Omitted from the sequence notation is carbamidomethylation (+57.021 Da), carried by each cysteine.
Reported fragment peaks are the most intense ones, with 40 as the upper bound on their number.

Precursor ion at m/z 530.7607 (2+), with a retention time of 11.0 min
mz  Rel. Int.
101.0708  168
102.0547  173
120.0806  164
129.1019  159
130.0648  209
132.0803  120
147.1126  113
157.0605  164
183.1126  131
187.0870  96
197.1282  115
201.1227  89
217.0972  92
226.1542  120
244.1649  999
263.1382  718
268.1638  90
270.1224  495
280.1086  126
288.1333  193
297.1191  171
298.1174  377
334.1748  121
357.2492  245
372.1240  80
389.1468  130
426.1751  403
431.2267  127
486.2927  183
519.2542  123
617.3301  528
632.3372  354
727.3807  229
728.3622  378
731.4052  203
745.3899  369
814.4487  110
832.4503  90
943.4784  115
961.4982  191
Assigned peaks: 147.1126 is y1 +K, 244.1649 is y2 +P, 357.2492 is y3 +L, 486.2927 is y4 +E, 617.3301 is y5 +M, 745.3899 is y6 +Q, 129.1019 is y1-H2O, 226.1542 is y2-H2O, 727.3807 is y6-H2O, 728.3622 is y6-NH3, 298.1174 is b2-H2O, 426.1751 is b3-H2O, 102.0547 is a1, 288.1333 is a2, 389.1468 is int. QME, 101.0708 is immonium Q
Peptide candidates:
1. EWQMELPK - 99%
Molecular formula: C48H73N11O14S | Theoretical neutral mass: 1059.5059 Da | Error: +0.9 ppm | Intensity explained: 53% | Cleavages seen: 6 of 7 | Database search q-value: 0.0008 | Residues whose order the peaks leave open: E1-W2

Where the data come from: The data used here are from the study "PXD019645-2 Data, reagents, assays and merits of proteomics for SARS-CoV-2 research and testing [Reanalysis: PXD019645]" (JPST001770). Cleavage enzyme: trypsin. The experiment used Orbitrap Fusion Lumos as its mass spectrometer.